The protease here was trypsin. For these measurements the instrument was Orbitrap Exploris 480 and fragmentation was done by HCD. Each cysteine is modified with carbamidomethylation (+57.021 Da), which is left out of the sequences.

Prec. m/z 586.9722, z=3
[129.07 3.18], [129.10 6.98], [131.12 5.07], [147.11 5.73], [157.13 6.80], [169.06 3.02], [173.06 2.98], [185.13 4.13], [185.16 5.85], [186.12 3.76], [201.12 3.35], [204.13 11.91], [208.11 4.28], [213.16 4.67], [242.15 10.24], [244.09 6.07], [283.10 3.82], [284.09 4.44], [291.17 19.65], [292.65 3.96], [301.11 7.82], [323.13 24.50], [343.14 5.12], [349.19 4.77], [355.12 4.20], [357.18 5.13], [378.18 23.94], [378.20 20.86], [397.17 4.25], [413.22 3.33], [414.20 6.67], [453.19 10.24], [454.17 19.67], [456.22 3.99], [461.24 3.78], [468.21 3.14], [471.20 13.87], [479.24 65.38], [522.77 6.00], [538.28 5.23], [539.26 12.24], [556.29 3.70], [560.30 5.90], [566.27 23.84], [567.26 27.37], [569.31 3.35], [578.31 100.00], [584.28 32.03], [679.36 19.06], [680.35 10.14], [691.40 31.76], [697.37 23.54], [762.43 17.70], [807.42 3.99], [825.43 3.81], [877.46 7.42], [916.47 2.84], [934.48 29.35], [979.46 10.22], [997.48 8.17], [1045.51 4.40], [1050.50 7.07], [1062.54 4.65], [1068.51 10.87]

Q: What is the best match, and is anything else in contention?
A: QPNMILQGDAIVTSSGK
Estimated confidence: 99%

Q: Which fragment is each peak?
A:
ion	m/z
y1+	147.11
y2+	204.13
y3+	291.17
y4+	378.20
y5+	479.24
y6+	578.31
y7+	691.40
y8+	762.43
y9+	877.46
y10+	934.48
y11+	1062.54
b4+	471.20
b5+	584.28
b6+	697.37
b7+	825.43
b9+	997.48
b10+	1068.51
y1-H2O+	129.10
y2-H2O+	186.12
y5-H2O+	461.24
y6-H2O+	560.30
y10-H2O+	916.47
y11-NH3+	1045.51
y11-H2O++	522.77
b2-H2O+	208.11
b3-NH3+	323.13
b4-H2O+	453.19
b4-NH3+	454.17
b5-H2O+	566.27
b5-NH3+	567.26
b6-H2O+	679.36
b6-NH3+	680.35
b7-H2O+	807.42
b9-H2O+	979.46
b10-H2O+	1050.50
a5+	556.29
int AI-CO	157.13
int GD	173.06
int AI	185.13
int IV-CO	185.16
int VT	201.12
int IV	213.16
int LQ	242.15
int GDA	244.09
int QGD	301.11
int PNM	343.14
int GDAI	357.18
int LQGD	414.20
int PNMI	456.22
int PNMIL	569.31

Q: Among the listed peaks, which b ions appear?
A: b4, b5, b6, b7, b9 and b10.

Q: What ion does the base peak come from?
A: The identity of the m/z 578.31 peak is y6+: the last 6 residues (VTSSGK), charge 1+.

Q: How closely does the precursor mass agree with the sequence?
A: The computed m/z is 586.9733; the error is therefore -1.9 ppm.

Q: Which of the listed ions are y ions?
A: y1, y2, y3, y4, y5, y6, y7, y8, y9, y10 and y11.